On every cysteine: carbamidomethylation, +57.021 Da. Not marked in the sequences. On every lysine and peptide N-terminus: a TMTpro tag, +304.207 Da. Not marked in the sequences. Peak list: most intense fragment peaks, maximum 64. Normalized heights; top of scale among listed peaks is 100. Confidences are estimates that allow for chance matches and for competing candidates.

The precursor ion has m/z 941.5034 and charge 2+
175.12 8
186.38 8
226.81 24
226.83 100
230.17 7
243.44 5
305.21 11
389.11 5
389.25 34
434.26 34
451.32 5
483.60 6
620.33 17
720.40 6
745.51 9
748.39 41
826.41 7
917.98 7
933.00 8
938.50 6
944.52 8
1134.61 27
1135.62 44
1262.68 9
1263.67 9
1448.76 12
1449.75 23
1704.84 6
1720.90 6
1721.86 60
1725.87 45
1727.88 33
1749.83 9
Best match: EWQPVLTYGDLTR, confident, 99%
Theoretical neutral mass: 1880.9957 Da | Mass error: -1.8 ppm | Explained intensity: 36% | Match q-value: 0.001 | Measured neutral mass: 1880.992 Da | Residues the ladder does not order: P4-V5, L6-D10, L11-T12
Fragment assignments:
ion	m/z
y1	175.12
y3	389.25
y8	938.50
y10	1134.61
y11	1262.68
y12	1448.76
b1	434.26
b2	620.33
b3	748.39
b5	944.52
a3	720.40
p-NH3++	933.00
intact tag	305.21
y11 isotope	1263.67

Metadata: The sample was digested using trypsin. Instrument used: Orbitrap Fusion Lumos.